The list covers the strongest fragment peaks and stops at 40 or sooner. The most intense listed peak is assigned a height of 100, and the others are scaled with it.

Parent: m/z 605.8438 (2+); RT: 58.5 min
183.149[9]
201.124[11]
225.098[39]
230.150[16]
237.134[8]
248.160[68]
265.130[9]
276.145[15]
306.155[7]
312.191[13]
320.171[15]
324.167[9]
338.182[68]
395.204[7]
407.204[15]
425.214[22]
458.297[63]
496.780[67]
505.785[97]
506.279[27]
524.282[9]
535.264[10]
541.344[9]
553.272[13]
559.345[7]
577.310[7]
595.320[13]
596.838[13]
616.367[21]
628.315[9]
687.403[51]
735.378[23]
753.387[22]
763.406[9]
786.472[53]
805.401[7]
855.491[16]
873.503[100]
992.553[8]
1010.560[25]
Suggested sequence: TVHSVAGTPITK [secure]
Modifications: none
Chemical formula: C53H91N15O17
Monoisotopic mass: 1209.6717 Da
Mass error: +1.1 ppm
Share of listed intensity explained: 89%
Bonds covered: 8 of 11
Protein: 3-isopropylmalate dehydratase, large subunit, putative (CT0614, Q8KER8)
Location: 288-299
Organism: Chlorobaculum tepidum
Peptide ends: one end was not made by the enzyme
Identified fragments: 201.124 is b2; 225.098 is int(HS); 230.150 is y2-H2O; 237.134 is int(VH); 248.160 is y2; 306.155 is int(VHS-H2O); 312.191 is int(TPI); 320.171 is b3-H2O; 324.167 is int(VHS); 338.182 is b3; 395.204 is int(HSVA); 407.204 is b4-H2O; 425.214 is b4; 458.297 is y4; 496.780 is y10-H2O 2+; 505.785 is y10 2+; 524.282 is b5; 559.345 is y5; 577.310 is b6-H2O; 595.320 is b6; 596.838 is p-H2O 2+; 616.367 is y6; 687.403 is y7; 735.378 is b8-H2O; 753.387 is b8; 786.472 is y8; 855.491 is y9-H2O; 873.503 is y9; 992.553 is y10-H2O; 1010.560 is y10

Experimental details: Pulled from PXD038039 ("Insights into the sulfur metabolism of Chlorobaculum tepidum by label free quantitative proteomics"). Taxon: Chlorobaculum tepidum TLS. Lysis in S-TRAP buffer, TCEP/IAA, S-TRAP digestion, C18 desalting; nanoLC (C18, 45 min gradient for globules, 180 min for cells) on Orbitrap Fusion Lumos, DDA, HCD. Sample conditions: material: whole cell lysate; time: 20 hours post incubation. Cleavage enzyme: trypsin. Fragmentation by HCD.